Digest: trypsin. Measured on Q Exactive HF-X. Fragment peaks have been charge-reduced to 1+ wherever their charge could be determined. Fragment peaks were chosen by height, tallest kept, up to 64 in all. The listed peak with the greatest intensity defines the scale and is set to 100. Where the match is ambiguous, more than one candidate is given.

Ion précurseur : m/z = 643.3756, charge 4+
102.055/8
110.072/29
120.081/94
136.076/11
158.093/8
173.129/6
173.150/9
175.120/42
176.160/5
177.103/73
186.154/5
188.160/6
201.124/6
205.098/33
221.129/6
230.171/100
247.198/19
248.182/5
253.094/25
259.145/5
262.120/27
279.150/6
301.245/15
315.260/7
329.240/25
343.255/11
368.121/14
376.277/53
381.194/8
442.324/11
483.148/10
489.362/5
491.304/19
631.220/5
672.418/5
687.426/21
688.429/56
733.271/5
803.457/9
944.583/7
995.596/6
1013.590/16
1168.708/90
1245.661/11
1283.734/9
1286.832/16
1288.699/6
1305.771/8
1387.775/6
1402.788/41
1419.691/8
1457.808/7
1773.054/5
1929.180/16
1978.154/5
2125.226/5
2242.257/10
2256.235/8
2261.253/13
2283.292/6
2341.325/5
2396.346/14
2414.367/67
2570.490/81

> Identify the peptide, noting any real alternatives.
(+229.16)-VITEEEK(+229.16)N(+0.98)FK(+229.16)AFASLR 99%

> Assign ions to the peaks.
102.055 imm E; 120.081 imm F; 158.093 y1-NH3; 175.120 y1; 230.171 intact tag; 301.245 a1; 329.240 b1; 442.324 b2; 672.418 b4; 1168.708 y8; 1283.734 y9; 1402.788 b8; 1978.154 b11; 2125.226 b12; 2242.257 y15; 2283.292 b14; 2570.490 precursor

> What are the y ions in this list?
y1, y8, y9 and y15.

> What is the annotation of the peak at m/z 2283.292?
That peak, m/z 2283.292, is b14: the first 14 residues (VITEEEKNFKAFAS), charge 1+.

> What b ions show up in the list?
b1, b2, b4, b8, b11, b12 and b14.

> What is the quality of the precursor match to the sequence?
m/z (calc) = 643.3754; error = +0.3 ppm.